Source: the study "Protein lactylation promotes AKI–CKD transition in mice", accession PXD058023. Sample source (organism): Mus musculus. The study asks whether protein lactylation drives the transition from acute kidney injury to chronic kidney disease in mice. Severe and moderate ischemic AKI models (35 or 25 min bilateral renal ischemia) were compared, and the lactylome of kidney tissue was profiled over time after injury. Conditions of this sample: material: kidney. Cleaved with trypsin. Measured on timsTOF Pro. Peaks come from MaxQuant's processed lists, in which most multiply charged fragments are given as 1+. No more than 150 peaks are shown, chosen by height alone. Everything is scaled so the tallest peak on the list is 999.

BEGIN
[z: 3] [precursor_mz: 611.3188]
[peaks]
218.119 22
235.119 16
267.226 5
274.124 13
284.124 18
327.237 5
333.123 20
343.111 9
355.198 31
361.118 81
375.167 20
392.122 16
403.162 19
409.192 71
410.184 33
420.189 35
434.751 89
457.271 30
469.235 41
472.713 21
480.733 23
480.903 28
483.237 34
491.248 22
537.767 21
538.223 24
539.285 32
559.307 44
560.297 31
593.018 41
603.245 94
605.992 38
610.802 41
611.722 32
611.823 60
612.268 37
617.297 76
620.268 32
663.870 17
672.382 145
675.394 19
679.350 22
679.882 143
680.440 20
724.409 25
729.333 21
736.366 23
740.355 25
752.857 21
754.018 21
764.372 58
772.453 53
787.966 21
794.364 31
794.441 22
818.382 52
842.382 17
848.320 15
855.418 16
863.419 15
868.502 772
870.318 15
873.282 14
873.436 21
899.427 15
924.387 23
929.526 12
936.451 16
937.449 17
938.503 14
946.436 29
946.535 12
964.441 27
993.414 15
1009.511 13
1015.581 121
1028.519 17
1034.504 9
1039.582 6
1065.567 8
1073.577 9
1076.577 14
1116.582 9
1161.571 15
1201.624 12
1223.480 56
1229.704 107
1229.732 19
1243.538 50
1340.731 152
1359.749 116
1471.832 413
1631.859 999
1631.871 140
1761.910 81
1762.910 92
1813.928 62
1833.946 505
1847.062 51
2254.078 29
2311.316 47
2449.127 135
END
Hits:
1. AEC(+57.02)LEK(+86.04)FPVIQHFK | high, 90%
Mods: carbamidomethylation on C3 and hydroxyisobutyrylation on K6; Precursor error: +0.4 ppm; Intensity explained: 54%; Cleavages seen: 8 of 13; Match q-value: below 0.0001; Protein: Serine/threonine-protein phosphatase 2A activator (Ptpa, P58389); Location: 297-310; Order taken from the database: A1-E2, P8-V9, Q11-K14
Explained peaks: 559.307 y4+, 672.382 y5+, 868.502 y7+, 434.751 y7++, 1015.581 y8+, 1229.704 y9+, 679.882 y10++, 1471.832 y11+, 1631.859 y12+, 361.118 b3+, 603.245 b5+, 409.192 b6++, 964.441 b7+, 1340.731 y10-H2O+, 343.111 b3-H2O+, 946.436 b7-H2O+, 333.123 a3+, 936.451 a7+, 274.124 int(C(+57.02)L), 403.162 int(EC(+57.02)L), 491.248 int(EK(+86.04)F), 617.297 int(C(+57.02)LEK(+86.04)), 937.449 a7+ 13C